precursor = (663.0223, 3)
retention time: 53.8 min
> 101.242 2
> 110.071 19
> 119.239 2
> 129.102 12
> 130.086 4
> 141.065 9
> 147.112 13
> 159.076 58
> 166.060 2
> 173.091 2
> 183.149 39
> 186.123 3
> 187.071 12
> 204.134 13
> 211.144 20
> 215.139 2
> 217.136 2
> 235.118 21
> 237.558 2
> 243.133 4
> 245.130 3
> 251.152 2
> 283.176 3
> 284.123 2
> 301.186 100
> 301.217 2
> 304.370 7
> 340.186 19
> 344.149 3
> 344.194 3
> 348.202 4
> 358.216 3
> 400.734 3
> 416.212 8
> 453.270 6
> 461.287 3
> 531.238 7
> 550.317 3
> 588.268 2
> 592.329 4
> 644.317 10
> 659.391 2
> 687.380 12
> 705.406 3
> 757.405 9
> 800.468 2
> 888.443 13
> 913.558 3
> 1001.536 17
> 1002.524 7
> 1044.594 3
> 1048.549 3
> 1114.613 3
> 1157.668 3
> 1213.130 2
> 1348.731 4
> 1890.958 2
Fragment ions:
110.071 imm. H
129.102 y1-18
130.086 y1-17
147.112 y1
159.076 a2
183.149 internal-PL-28
186.123 y2-18
187.071 b2
204.134 y2
211.144 internal-PL
215.139 internal-LE-28
217.136 internal-IM-28
235.118 internal-PH
243.133 internal-LE
245.130 internal-IM
283.176 y3-18
284.123 b3
301.186 y3
340.186 internal-PLE
348.202 internal-LPH
358.216 internal-IIM
416.212 y4
453.270 internal-PLEL
461.287 internal-LPHI
531.238 y5
550.317 b10^2
592.329 internal-PHIIM
644.317 y6
687.380 internal-PLELPH
705.406 internal-PHIIMI
757.405 y7
888.443 y8
1001.536 y9
1114.613 y10
1348.731 y12
Suggested sequence: DAPLELPHIIMIIDDPGK - 0.99
Modifications: none; Calculated monoisotopic mass: 1986.0496 Da; Matched intensity: 87%; Bond coverage: 13 of 17; Observed mass: 1986.045 Da; Order not fixed by the main ion series: D1-A2, L4-L6, P7-H8

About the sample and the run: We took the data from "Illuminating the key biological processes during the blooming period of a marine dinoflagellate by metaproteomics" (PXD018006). Sampled organism(s): Prorocentrum donghaiense. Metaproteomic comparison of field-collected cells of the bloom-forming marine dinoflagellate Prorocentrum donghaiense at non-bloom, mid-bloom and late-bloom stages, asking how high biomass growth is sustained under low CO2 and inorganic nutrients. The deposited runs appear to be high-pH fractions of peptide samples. The sample: material: cells (field phytoplankton); setting: coastal sea, dinoflagellate bloom area; extract: tryptic peptides, high-pH reversed-phase fraction. Protein cleavage by trypsin. Spectra were recorded on Q Exactive HF using HCD fragmentation.